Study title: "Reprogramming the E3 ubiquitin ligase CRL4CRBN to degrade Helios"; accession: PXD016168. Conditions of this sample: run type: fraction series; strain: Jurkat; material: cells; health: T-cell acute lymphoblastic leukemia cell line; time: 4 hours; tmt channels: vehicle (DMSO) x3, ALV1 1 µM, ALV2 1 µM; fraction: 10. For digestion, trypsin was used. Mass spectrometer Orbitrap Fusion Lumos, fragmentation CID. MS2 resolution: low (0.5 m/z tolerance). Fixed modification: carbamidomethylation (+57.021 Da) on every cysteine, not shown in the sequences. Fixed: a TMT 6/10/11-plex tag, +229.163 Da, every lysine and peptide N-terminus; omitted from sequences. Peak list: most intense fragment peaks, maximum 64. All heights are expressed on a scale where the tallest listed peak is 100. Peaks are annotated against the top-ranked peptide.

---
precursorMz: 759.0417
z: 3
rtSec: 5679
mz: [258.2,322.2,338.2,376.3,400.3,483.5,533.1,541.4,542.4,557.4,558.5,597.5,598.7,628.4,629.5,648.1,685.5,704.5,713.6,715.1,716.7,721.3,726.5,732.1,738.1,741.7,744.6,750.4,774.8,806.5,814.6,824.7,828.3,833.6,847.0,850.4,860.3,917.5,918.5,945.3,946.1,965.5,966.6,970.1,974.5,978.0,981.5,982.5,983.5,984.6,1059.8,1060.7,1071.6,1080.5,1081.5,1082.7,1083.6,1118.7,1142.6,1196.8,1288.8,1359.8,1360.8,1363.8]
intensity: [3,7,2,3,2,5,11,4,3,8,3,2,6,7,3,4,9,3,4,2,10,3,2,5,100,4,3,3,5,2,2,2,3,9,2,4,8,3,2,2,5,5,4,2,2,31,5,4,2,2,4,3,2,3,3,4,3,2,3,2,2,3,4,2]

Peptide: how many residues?
Number of residues: 19.

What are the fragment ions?
322.2,y2 +M(+15.99)R
721.3,y5 +HM(+15.99)D
850.4,y6 +E
981.5,y7 +M
1080.5,y8 +V
597.5,y9^2+ +L
917.5,y17^2+
557.4,b3 +VLD
628.4,b4 +A
1082.7,b10
713.6,b13^2+ +LVM
533.1,b10-18^2+
558.5,b3 iso1
629.5,b4 iso1

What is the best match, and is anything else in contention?
* VLDAPGGGSVLVMEHM(+15.99)DM(+15.99)R: 98%

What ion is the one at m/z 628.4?
m/z 628.4 is assigned as b4, that is, the first 4 residues (VLDA), charge 1+.